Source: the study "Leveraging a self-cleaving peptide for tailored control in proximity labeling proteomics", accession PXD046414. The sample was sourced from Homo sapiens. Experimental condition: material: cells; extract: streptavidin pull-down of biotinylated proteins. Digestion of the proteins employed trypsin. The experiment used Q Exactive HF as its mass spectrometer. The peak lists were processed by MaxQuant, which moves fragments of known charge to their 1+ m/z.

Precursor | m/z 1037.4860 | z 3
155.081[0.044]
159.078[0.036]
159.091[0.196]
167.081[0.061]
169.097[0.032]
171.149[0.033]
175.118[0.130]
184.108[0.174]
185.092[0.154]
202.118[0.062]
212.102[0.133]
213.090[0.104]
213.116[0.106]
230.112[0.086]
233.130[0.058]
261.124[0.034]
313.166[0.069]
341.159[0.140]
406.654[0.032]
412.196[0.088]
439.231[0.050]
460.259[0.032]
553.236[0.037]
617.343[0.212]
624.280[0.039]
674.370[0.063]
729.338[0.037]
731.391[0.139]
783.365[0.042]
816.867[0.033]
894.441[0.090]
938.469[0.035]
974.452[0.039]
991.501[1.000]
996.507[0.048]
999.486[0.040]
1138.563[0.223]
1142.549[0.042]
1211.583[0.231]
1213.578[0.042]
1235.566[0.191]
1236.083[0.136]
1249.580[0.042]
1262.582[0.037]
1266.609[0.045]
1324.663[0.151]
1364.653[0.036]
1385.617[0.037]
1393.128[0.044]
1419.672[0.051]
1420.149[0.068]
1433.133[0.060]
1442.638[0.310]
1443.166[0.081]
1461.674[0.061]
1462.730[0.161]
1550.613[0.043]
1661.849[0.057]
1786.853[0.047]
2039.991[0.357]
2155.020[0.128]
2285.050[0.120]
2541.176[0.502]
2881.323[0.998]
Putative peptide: QTPGWAWEDRPSSTGSTQFPYNPLTMR
Assignment confidence: secure, 99%
Modified residues: none; Chemical formula: C138H200N38O43S; Calculated monoisotopic mass: 3109.4352 Da; Protein: Nuclear receptor corepressor 1 (NCOR1, O75376); Protein positions: 2365-2391; Order not fixed by the main ion series: Q1-T2, P3-W5, W7-E8, R10-P11, S12-Q18, P23-M26
Annotation: 991.501 is y8; 2881.323 is y25; 2541.176 is y22; 2039.991 is y18; 1138.563 is y9; 617.343 is y5; 159.091 is Imm-W; 1235.566 is y21^2; 185.092 is int PS; 341.159 is int PGW; 731.391 is y6; 212.102 is b2-H2O; 175.118 is y1; 2155.020 is y19; 213.090 is b2-NH3; 894.441 is y7; 412.196 is int PGWA; 230.112 is b2; 202.118 is a2; 167.081 is int PS-H2O; 233.130 is int PY-CO; 1786.853 is y16; 155.081 is int PG; 624.280 is b6-NH3; 1262.582 is y22-NH3^2; 553.236 is b5-NH3; 261.124 is int PY